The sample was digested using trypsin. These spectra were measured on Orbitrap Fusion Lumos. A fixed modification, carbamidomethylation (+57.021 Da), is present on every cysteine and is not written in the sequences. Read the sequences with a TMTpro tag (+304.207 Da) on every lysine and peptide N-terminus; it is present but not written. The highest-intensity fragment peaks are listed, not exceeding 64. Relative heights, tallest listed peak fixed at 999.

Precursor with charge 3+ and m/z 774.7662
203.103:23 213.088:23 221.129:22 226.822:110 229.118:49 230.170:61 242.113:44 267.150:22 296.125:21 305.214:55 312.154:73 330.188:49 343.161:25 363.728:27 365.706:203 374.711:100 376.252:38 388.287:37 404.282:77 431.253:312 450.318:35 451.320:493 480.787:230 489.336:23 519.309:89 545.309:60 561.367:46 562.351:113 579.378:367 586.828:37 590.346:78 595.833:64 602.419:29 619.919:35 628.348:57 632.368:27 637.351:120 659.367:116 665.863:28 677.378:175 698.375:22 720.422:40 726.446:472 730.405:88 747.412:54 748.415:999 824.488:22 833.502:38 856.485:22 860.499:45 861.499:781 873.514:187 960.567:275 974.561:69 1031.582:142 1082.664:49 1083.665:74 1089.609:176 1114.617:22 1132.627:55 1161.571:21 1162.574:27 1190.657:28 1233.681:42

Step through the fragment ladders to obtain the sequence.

At charge 3+, a precursor m/z of 774.7662 gives a neutral mass of 2321.277 Da.

Series: y; read from: C-terminus; start: water plus a proton (19.018):
y1 451.320: +432.302 = K(+304.21)
y2 579.378: +128.058 = Q
y3 726.446: +147.068 = F
y4 873.514: +147.068 = F
y5 974.561: +101.047 = T
y6 1031.582: +57.021 = G
y7 1132.627: +101.045 = T
y8 1233.681: +101.054 = T
The whole peptide (MH+) lies 1088.60 above the last y ion, matching a stretch that the mass alone does not identify

The b-ion series, read from the N-terminus, with a start of 1.007 (one proton):
b1 404.282: +403.275 = V with the terminal +304.21
b2 519.309: +115.027 = D
b3 590.346: +71.037 = A
b4 677.378: +87.032 = S
b5 748.415: +71.037 = A
b6 861.499: +113.084 = L/I
b7 960.567: +99.068 = V
b8 1089.609: +129.042 = E
b9 1190.657: +101.048 = T

The peptide in the match is VDASAIVETTGTFFQK, at 2321.276 Da by calculation. Caveat: nothing in these steps tells L from I.

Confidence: very high
Peaks accounted for:
  451.320 y1 +K
  579.378 y2 +Q
  726.446 y3 +F
  363.728 y3++
  873.514 y4 +F
  974.561 y5 +T
  1031.582 y6 +G
  1132.627 y7 +T
  1233.681 y8 +T
  404.282 b1 +V
  519.309 b2 +D
  590.346 b3 +A
  677.378 b4 +S
  748.415 b5 +A
  861.499 b6 +I
  960.567 b7 +V
  1089.609 b8 +E
  1190.657 b9 +T
  561.367 y2-H2O
  856.485 y4-NH3
  1114.617 y7-H2O
  659.367 b4-H2O
  730.405 b5-H2O
  562.351 a3
  720.422 a5
  833.502 a6
  203.103 internal-TT
  229.118 internal-VE
  305.214 intact tag